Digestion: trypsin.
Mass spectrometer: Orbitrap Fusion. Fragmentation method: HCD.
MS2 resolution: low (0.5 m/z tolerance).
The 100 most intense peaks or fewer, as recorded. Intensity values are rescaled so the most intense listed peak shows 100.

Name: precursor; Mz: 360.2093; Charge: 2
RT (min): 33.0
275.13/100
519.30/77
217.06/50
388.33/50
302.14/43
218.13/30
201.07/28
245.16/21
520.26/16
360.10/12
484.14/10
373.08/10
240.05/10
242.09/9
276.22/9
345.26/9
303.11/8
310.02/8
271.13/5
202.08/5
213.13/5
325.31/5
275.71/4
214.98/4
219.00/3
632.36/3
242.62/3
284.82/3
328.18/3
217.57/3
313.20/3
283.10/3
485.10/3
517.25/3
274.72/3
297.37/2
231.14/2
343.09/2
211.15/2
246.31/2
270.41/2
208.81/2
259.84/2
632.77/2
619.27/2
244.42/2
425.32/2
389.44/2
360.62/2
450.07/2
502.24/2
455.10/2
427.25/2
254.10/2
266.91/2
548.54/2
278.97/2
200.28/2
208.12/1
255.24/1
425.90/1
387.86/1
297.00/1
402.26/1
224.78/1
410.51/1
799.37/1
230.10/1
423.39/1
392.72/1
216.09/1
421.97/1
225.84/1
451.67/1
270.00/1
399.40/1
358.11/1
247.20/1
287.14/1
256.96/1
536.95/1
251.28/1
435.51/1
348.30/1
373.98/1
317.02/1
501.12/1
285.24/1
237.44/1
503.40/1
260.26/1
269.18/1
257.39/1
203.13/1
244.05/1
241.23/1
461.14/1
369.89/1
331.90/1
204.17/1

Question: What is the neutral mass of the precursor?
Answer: The expression (m/z − 1.00728) × 2 evaluates to 718.404 Da.

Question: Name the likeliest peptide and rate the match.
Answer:
1. SIMIGAK [confident]

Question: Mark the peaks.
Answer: 275.13 y3, 519.30 y5, 388.33 y4, 201.07 b2, 520.26 y5 13C, 632.36 y6, 389.44 y4 13C

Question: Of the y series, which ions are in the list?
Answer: y3, y4, y5 and y6.